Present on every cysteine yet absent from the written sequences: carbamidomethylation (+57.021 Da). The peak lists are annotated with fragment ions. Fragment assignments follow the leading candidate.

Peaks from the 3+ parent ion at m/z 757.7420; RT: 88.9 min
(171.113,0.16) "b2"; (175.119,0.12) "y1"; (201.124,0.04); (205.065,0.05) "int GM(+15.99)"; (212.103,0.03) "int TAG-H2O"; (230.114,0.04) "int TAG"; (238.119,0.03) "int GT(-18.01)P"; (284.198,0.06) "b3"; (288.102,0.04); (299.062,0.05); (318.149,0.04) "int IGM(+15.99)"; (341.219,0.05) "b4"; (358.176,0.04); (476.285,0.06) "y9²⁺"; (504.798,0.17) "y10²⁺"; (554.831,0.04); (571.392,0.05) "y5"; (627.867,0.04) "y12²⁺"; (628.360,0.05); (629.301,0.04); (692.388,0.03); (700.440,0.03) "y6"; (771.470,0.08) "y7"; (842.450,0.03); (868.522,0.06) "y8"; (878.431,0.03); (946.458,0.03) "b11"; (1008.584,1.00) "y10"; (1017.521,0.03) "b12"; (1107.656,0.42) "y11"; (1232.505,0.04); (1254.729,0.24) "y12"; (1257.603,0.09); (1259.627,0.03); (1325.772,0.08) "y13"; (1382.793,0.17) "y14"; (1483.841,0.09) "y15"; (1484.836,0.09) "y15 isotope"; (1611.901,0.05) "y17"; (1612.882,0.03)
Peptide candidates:
- AVIGM(+15.99)TAGATGAFVGT(-18.01)PAEVALIR [90%]
Chemical formula: C101H167N27O30S
Error: -2.3 ppm
Backbone bonds with an ion: 16 of 23
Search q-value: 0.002
Source protein: Mitochondrial 2-oxoglutarate/malate carrier protein (SLC25A11, Q02978)
Observed mass: 2270.204 Da

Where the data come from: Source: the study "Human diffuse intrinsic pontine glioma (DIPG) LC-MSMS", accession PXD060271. The origin of the sample is Homo sapiens. The study examines how H3.3K27M oncohistones drive CREB5/ID1 expression to sustain stem-like states in diffuse intrinsic pontine glioma (DIPG) cells, and how CREB5 works with the chromatin remodeler BRG1. This dataset is an anti-Flag immunoprecipitation mass spectrometry experiment in DIPG cells, comparing a Flag-tagged bait with an empty vector control. The enzyme used for digestion was trypsin. The instrument was Q Exactive HF, and the fragmentation method was HCD.